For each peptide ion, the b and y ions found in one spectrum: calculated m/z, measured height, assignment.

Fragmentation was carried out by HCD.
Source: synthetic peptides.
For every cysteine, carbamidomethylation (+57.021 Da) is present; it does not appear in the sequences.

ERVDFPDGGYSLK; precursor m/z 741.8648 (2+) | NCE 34
- 147.11[83] y1
- 260.20[40] y2
- 286.15[15] b2
- 347.23[33] y3
- 385.22[4] b3
- 458.71[6] b8++
- 487.22[11] b9++
- 500.25[100] b4
- 567.31[6] y5
- 624.34[41] y6
- 647.31[56] b5
- 677.34[12] y12++
- 739.36[5] y7
- 836.41[17] y8
- 859.39[85] b7
- 916.42[14] b8
- 973.44[90] b9
- 983.48[17] y9
- 1098.51[4] y10
- 1136.50[24] b10
- 1197.58[4] y11
- 1223.53[48] b11
- 1336.62[13] b12

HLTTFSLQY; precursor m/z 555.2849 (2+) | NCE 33
- 182.08[72] y1
- 251.15[51] b2
- 300.66[1] b5++
- 310.14[17] y2
- 344.18[9] b6++
- 352.20[14] b3
- 400.72[1] b7++
- 453.25[19] b4
- 600.31[34] b5
- 657.32[1] y5
- 687.35[100] b6
- 800.43[25] b7
- 928.49[12] b8

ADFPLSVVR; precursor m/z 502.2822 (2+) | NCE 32
- 175.12[6] y1
- 187.07[11] b2
- 274.19[3] y2
- 287.19[1] y5++
- 334.14[3] b3
- 335.72[64] y6++
- 373.26[4] y3
- 409.25[13] y7++
- 431.19[1] b4
- 460.29[38] y4
- 466.76[1] y8++
- 544.28[1] b5
- 573.37[35] y5
- 670.42[100] y6
- 817.49[10] y7
- 932.52[2] y8

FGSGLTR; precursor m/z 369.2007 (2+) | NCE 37
- 175.12[54] y1
- 205.10[22] b2
- 276.17[19] y2
- 292.13[1] b3
- 389.25[10] y3
- 446.27[29] y4
- 533.30[45] y5
- 590.33[100] y6